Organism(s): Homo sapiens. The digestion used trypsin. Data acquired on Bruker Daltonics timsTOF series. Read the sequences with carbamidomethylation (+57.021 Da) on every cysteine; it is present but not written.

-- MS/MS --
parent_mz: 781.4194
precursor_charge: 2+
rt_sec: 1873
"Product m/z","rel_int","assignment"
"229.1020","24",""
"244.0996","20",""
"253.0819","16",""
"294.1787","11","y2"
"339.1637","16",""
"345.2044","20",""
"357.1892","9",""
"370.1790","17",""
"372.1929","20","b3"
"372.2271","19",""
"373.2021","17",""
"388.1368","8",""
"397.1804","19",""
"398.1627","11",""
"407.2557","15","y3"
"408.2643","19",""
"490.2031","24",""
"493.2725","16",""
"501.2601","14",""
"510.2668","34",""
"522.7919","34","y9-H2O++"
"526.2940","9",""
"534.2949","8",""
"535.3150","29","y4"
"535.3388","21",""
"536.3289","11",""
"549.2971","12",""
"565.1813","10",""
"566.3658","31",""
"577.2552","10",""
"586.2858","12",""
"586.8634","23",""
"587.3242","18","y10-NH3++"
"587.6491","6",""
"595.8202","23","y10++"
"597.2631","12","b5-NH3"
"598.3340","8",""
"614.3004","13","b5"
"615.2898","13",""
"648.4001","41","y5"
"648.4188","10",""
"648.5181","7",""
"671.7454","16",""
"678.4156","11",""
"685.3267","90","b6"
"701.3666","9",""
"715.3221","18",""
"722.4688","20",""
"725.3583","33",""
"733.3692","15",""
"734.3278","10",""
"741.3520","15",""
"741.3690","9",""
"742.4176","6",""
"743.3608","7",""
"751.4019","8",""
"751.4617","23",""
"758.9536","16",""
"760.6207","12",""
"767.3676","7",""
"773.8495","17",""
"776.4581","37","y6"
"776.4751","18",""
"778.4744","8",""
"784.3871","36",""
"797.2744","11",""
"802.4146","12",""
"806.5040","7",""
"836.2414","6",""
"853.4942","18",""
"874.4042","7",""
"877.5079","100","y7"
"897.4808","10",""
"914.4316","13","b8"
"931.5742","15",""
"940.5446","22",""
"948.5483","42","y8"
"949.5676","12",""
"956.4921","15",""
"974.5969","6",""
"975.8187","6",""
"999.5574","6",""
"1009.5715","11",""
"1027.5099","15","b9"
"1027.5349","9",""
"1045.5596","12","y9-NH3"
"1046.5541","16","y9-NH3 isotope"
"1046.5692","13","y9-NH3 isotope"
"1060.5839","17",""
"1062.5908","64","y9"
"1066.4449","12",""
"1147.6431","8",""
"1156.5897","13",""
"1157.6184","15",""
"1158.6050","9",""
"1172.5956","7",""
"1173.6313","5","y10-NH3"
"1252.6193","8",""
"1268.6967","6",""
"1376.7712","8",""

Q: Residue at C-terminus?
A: Lysine [K].

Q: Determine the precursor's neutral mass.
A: 1560.824 Da [(m/z − 1.00728) × 2].

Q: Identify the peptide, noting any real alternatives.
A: (pyro)-QFLQNATQLQLFK
ID confidence: 0.99

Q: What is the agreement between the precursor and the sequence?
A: The theoretical value, m/z 781.4223, yields a relative error of -3.7 ppm.